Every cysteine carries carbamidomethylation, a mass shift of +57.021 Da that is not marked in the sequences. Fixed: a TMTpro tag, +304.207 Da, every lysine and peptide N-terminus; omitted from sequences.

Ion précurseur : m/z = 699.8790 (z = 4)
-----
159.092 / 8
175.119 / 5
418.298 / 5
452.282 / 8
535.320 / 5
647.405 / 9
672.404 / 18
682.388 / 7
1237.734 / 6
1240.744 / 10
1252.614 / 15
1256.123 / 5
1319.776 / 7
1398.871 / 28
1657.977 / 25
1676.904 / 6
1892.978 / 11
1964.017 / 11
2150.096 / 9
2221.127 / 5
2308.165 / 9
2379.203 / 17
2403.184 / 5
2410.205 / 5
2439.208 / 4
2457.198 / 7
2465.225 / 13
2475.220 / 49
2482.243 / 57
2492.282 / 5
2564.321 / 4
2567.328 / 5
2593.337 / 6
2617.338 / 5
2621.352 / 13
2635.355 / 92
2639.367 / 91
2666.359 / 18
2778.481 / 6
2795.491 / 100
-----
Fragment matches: [(175.119, "y1 +R"), (1319.776, "y9"), (1892.978, "y14"), (1964.017, "y15 +A"), (2150.096, "y16 +W"), (2221.127, "y17 +A"), (2308.165, "y18 +S"), (2379.203, "y19 +A"), (418.298, "b1 +L"), (647.405, "b4 +ASA"), (159.092, "immonium W")]
Putative peptide: LASAWASEAYTPQGFKPVSR and a sodium ion in place of a proton (+21.982 Da), position not fixed by the fragments
Match confidence: 0.40
Neutral mass: 2795.487 Da

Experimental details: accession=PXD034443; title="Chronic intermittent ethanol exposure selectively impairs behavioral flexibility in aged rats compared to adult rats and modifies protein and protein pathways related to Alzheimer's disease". In terms of species, the sample is from Rattus norvegicus. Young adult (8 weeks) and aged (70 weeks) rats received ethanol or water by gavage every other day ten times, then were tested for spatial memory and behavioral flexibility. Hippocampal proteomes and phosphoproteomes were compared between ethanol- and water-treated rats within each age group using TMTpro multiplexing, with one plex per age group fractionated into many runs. Recorded for this sample: material: hippocampus; time: aged (70 weeks old at start); tmt mix: ethanol gavage and water gavage rats; fraction: 5. Enzymatic digestion was performed using trypsin. The mass spectrometer used for acquisition was Q Exactive HF.